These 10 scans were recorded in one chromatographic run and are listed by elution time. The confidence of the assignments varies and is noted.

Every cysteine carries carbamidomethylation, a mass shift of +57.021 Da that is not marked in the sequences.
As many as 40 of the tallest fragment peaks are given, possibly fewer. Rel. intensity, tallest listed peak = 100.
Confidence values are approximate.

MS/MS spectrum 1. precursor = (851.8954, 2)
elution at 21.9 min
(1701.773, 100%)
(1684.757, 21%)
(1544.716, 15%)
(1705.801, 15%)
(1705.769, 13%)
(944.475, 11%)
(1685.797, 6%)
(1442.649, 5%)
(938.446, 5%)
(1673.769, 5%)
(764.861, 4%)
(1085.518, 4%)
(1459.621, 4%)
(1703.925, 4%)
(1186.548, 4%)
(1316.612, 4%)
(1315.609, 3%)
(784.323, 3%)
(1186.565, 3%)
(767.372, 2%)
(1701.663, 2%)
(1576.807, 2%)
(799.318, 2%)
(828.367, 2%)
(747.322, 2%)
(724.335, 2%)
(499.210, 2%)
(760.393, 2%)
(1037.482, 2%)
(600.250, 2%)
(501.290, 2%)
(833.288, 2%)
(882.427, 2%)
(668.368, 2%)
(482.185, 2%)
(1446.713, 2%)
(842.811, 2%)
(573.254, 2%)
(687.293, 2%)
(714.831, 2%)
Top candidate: GTTQETFGNEHWAPK
Confidence in the match: 99%
Other contenders: nothing close
Termini: one end was not made by the enzyme
Fragment matches: {"499.210": "b5-18", "938.446": "y8", "1085.518": "y9", "1186.565": "y10", "1315.609": "y11", "1316.612": "y11+i", "1459.621": "b13", "1544.716": "y13"}

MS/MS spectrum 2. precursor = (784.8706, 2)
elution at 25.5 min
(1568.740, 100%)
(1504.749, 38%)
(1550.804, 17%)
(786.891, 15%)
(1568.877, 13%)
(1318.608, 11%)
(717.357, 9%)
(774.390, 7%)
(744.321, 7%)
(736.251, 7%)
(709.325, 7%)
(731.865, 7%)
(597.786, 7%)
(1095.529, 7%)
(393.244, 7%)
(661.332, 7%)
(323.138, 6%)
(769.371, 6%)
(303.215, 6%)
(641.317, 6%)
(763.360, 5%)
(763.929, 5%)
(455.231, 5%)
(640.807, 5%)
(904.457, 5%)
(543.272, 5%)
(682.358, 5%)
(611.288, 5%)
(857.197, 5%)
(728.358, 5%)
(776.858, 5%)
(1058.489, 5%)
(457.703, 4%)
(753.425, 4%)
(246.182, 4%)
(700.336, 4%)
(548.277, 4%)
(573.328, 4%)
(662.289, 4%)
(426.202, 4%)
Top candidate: unknown

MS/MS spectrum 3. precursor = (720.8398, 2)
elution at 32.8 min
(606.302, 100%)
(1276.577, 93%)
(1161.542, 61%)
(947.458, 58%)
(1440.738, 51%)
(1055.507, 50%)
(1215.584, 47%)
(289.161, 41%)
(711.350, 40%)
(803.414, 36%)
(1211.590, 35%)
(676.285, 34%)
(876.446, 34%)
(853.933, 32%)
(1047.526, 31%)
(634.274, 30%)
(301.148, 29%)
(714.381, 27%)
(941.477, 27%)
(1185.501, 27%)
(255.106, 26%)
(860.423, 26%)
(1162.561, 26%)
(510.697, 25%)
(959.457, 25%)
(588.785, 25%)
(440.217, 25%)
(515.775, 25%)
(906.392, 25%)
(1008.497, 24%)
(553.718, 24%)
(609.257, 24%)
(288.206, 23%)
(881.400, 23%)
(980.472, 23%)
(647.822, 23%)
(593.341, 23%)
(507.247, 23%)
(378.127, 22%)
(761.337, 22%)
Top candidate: AAIERDFGSVDNF
Confidence in the match: 90%
Other contenders: nothing close
Termini: one end was not made by the enzyme
Fragment matches: {"378.127": "y3-17", "803.414": "b7", "860.423": "b8", "947.458": "b9", "1161.542": "b11", "1185.501": "y10"}

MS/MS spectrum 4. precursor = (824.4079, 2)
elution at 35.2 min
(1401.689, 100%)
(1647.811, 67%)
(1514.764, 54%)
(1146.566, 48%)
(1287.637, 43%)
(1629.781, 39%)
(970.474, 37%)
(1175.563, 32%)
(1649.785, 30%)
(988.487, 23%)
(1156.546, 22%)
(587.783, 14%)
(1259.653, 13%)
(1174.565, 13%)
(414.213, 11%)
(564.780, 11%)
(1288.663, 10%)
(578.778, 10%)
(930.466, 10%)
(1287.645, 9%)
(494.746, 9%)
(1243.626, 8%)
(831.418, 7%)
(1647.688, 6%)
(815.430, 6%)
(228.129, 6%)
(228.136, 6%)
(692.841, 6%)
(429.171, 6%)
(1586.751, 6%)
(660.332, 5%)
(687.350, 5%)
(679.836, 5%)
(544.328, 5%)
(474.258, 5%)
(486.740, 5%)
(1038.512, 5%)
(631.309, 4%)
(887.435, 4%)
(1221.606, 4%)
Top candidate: HLLHAEEGTWLNID
Confidence in the match: 90%
Other contenders: nothing close
Termini: one end was not made by the enzyme
Fragment matches: {"228.136": "int(LN)", "414.213": "int(WLN)", "474.258": "y4", "494.746": "b9^2", "578.778": "b10-18^2", "587.783": "b10^2", "660.332": "y5", "692.841": "b12-17^2", "887.435": "b8", "970.474": "b9-18", "988.487": "b9", "1146.566": "a10", "1156.546": "b10-18", "1174.565": "b10", "1259.653": "a11", "1287.645": "b11", "1401.689": "b12", "1514.764": "b13", "1647.811": "parent"}

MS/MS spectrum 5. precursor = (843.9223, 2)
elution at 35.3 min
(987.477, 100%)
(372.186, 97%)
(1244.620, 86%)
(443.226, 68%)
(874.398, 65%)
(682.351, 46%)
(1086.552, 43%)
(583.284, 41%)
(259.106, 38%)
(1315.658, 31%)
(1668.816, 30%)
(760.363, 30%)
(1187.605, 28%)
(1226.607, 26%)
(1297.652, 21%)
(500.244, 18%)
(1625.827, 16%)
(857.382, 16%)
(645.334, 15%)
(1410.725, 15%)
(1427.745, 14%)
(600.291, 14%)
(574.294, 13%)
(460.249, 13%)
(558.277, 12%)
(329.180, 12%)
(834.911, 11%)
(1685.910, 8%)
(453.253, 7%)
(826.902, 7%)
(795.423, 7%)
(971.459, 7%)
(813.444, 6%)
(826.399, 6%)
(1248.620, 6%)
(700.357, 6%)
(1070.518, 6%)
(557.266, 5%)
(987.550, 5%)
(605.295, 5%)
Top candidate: (carb)-SGALAGTVLNDANNQAK
Confidence in the match: 90%
Other contenders: nothing close
Fragment matches: {"259.106": "b3", "329.180": "y3-17", "372.186": "b4", "443.226": "b5", "460.249": "y4", "500.244": "b6", "557.266": "y5-17", "574.294": "y5", "583.284": "b7-18", "645.334": "y6", "682.351": "b8-18", "700.357": "b8", "760.363": "y7", "795.423": "b9-18", "813.444": "b9", "834.911": "parent-18^2", "857.382": "y8-17", "874.398": "y8", "987.477": "y9", "1086.552": "y10", "1187.605": "y11", "1226.607": "y12-18", "1244.620": "y12", "1297.652": "y13-18", "1315.658": "y13", "1410.725": "y14-18"}

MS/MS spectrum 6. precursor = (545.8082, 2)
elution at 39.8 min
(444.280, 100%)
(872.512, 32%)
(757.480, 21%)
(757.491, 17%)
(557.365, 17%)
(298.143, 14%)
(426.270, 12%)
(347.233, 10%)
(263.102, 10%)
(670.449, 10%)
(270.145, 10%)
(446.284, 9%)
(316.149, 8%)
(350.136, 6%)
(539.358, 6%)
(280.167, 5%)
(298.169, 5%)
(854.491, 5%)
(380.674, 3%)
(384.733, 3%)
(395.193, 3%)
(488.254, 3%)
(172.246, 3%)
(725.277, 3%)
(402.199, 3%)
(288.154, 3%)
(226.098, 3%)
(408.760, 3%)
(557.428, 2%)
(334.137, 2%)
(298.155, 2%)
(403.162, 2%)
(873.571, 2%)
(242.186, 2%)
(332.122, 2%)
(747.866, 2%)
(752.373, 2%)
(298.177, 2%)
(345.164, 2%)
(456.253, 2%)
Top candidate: AFDSLIPSLK
Confidence in the match: 99%
Other contenders: nothing close
Termini: one end was not made by the enzyme
Fragment matches: {"242.186": "y2-18", "263.102": "int(FD)", "280.167": "int(IPS-18)", "298.177": "int(IPS)", "316.149": "int(DSL)", "332.122": "int(FDS-18)", "334.137": "b3", "347.233": "y3", "350.136": "int(FDS)", "403.162": "b4-18", "426.270": "y4-18", "444.280": "y4", "539.358": "y5-18", "557.365": "y5", "670.449": "y6", "757.480": "y7", "854.491": "y8-18", "872.512": "y8"}

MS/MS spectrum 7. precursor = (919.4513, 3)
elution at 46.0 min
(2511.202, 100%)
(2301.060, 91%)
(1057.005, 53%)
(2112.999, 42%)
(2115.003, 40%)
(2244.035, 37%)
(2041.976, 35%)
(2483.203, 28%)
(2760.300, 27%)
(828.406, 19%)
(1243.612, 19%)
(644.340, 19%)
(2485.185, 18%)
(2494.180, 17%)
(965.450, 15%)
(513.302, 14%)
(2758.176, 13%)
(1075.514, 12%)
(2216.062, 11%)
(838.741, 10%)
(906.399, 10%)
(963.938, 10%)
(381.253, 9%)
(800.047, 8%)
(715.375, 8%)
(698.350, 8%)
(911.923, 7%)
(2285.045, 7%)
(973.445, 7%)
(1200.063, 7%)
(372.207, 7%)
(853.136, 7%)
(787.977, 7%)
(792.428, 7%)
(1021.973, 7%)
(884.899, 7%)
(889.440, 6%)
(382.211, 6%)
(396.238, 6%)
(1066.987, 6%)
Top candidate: LGEAMQAVQFGNPAERNDIAMGPLIN
Confidence in the match: 60%
Other contenders: anything else (40%)
Fragment matches: {"513.302": "y5", "644.340": "y6", "698.350": "y7-17", "715.375": "y7", "1057.005": "b20^2", "1075.514": "b10", "2041.976": "b19", "2112.999": "b20", "2244.035": "b21", "2301.060": "b22", "2483.203": "a24", "2494.180": "b24-17", "2511.202": "b24"}

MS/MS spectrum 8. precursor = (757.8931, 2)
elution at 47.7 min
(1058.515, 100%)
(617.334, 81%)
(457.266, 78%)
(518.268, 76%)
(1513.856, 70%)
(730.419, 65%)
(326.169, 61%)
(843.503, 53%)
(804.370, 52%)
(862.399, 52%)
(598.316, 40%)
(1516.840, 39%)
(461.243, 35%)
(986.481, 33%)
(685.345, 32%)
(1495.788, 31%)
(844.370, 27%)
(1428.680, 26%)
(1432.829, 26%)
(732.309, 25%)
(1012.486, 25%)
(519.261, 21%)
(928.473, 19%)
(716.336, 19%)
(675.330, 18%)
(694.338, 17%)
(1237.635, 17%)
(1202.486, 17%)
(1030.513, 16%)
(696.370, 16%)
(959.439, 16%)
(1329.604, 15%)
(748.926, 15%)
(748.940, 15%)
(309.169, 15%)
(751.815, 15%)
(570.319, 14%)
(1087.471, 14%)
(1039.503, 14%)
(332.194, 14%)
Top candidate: FLAETDQGPVPVEI
Confidence in the match: 75%
Other contenders: anything else (25%)
Fragment matches: {"326.169": "int(PVE)", "332.194": "b3", "457.266": "y4", "461.243": "b4", "844.370": "b8-18", "862.399": "b8", "959.439": "b9", "1030.513": "a10", "1058.515": "b10"}

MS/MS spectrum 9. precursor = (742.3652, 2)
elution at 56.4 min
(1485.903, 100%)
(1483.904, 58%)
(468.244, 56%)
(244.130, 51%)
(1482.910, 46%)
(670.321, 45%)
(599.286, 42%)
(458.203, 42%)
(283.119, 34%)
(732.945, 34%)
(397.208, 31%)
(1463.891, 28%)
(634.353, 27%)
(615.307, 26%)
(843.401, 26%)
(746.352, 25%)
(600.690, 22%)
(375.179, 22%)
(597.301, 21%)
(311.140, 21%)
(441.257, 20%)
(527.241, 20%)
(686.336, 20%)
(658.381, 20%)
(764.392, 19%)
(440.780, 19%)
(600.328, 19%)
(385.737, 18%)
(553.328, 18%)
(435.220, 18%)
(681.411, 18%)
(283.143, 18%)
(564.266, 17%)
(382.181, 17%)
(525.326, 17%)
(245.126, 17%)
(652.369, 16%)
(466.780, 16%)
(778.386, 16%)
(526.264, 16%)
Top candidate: no confident match

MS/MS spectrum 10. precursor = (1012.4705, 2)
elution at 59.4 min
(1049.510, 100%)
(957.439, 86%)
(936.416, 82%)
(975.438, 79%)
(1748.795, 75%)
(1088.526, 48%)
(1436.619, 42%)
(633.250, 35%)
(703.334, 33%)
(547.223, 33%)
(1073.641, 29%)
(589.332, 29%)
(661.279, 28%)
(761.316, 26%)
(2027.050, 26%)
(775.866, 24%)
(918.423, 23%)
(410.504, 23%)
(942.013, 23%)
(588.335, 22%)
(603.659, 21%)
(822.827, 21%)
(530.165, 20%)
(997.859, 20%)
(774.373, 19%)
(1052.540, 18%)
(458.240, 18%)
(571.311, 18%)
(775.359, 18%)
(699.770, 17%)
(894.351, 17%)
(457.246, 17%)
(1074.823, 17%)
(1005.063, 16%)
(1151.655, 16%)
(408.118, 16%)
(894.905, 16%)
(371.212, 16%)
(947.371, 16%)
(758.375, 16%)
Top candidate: SDLMGEQTILCGMLQAGSL
Confidence in the match: 90%
Other contenders: nothing close
Termini: one end was not made by the enzyme
Fragment matches: {"457.246": "y5-18", "571.311": "y6-17", "588.335": "y6", "633.250": "b6", "758.375": "y8-18", "761.316": "b7", "918.423": "y9-18", "936.416": "y9", "957.439": "b9-18", "975.438": "b9", "1049.510": "y10", "1088.526": "b10", "1436.619": "b13", "1748.795": "b16"}

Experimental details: The study covers Saccharomyces cerevisiae and Escherichia coli str. K-12 substr. W3110. Sample conditions: extract: newly synthesised protein eluate (amino acid-blocked streptavidin beads). Digestion of the proteins employed trypsin. The mass spectrometer was Bruker Daltonics timsTOF series.